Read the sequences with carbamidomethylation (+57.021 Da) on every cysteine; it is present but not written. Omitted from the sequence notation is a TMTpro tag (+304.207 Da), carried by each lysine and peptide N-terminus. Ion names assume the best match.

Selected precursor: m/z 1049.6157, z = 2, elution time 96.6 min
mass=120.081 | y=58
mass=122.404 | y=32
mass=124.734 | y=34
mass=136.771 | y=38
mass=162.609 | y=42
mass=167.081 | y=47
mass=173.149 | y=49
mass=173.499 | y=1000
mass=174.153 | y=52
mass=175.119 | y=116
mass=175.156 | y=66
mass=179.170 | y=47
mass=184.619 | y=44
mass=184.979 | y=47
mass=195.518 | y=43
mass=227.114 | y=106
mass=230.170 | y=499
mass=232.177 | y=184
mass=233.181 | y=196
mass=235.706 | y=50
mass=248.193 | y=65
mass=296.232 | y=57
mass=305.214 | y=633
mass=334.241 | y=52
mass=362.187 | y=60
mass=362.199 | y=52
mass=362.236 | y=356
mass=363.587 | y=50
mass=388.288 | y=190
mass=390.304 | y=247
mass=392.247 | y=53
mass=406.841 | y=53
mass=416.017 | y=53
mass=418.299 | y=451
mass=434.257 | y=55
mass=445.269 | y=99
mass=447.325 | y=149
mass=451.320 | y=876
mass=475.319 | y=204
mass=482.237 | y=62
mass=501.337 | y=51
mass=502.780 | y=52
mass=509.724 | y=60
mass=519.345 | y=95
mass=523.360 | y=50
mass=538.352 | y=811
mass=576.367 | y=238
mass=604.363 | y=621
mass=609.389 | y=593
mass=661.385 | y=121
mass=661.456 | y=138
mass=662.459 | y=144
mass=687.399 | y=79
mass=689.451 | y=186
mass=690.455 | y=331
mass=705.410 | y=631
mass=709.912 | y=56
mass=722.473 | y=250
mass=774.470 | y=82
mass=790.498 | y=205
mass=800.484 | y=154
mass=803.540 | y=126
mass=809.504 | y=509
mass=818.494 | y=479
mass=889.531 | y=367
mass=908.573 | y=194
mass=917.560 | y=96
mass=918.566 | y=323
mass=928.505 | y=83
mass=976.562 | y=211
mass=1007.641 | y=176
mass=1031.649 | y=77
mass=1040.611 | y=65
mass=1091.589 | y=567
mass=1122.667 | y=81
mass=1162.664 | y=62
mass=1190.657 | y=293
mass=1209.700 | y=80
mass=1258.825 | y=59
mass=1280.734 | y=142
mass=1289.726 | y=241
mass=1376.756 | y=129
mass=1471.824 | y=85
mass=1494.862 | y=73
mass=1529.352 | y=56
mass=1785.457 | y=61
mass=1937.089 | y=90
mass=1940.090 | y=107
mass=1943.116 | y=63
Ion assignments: 451.32 is y1+ +K, 538.35 is y2+ +S, 609.39 is y3+ +A, 722.47 is y4+ +L, 809.50 is y5+ +S, 908.57 is y6+ +V, 1007.64 is y7+ +V, 1122.67 is y8+ +D, 1209.70 is y9+ +S, 1280.73 is y10+ +A, 1494.86 is y12+ +TI, 362.24 is b1+ +G, 475.32 is b2+ +L, 604.36 is b3+ +E, 705.41 is b4+ +T, 818.49 is b5+ +I, 889.53 is b6+ +A, 976.56 is b7+ +S, 1091.59 is b8+ +D, 1190.66 is b9+ +V, 1289.73 is b10+ +V, 1376.76 is b11+ +S, 687.40 is b4-H2O+, 800.48 is b5-H2O+, 1471.82 is b12-H2O+, 334.24 is a1+, 447.33 is a2+, 576.37 is a3+, 790.50 is a5+, 1162.66 is a9+, 1040.61 is precursor-H2O++, 305.21 is tag ion
Proposed sequence: GLETIASDVVSLASK, firm
Mods: only the fixed ones; Calculated monoisotopic mass: 2097.2178 Da; Precursor mass error: -0.5 ppm; Explained intensity: 59%; Backbone bonds with an ion: 14 of 14; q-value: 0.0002; Protein match: Dihydrolipoyllysine-residue acetyltransferase component of pyruvate dehydrogenase complex, mitochondrial (Dlat, P08461); Protein positions: 518-532; Taxon: Rattus norvegicus; Residues whose order the peaks leave open: none

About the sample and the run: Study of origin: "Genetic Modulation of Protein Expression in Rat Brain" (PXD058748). Source species: Rattus norvegicus. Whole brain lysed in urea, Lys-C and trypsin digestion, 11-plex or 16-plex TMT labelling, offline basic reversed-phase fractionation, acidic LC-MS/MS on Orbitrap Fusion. Conditions of this sample: material: whole brain. Digestion enzyme: trypsin. The instrument was Orbitrap Fusion, and the fragmentation method was HCD.